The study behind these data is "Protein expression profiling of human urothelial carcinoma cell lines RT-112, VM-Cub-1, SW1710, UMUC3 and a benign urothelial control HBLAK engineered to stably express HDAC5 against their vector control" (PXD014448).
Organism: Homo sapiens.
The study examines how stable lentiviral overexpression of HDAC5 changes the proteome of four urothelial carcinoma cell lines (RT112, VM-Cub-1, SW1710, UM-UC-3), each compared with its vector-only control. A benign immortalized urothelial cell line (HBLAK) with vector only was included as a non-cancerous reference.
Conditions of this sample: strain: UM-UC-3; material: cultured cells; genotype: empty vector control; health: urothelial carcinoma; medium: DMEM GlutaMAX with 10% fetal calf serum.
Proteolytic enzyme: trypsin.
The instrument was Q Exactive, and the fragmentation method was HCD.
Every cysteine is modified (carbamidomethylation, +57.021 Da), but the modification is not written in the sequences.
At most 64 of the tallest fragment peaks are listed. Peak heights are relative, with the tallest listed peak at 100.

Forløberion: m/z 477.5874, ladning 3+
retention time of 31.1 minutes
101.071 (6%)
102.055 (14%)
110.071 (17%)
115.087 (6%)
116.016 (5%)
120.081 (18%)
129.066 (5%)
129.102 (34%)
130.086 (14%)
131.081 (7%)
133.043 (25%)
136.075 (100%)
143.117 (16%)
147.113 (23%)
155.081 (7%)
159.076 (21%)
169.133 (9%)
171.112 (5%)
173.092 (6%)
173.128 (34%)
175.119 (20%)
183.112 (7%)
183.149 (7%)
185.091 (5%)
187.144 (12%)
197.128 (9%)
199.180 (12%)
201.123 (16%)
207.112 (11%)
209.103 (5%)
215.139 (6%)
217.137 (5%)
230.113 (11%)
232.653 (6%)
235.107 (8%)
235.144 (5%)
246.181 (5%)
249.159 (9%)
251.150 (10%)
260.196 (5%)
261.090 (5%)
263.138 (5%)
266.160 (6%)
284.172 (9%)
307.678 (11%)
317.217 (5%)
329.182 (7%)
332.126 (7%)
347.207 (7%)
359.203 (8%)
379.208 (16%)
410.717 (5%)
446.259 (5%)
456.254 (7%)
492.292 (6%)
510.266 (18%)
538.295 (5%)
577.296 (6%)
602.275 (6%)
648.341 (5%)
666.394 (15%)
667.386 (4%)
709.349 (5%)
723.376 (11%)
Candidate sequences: {"TGAVYLCPLTAHK": 0.99}
Mods: only the fixed ones
Chemical formula: C64H103N17O18S
Precursor error: +1.1 ppm
Share of listed intensity explained: 41%
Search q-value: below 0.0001
Source protein: Integrin alpha-3 (ITGA3, P26006)
Position in protein: 88-100
Observed mass: 1429.740 Da
Order taken from the database: T1-G2, Y5-C7, P8-L9, T10-A11
Annotation:
- y1, 147.113
- y2, 284.172
- y4, 456.254
- y6, 666.394
- b2, 159.076
- b3, 230.113
- b4, 329.182
- y1-18, 129.102
- y1-17, 130.086
- y2-18, 266.160
- a2, 131.081
- Imm-H, 110.071
- Imm-C(cam), 133.043
- Imm-Y, 136.075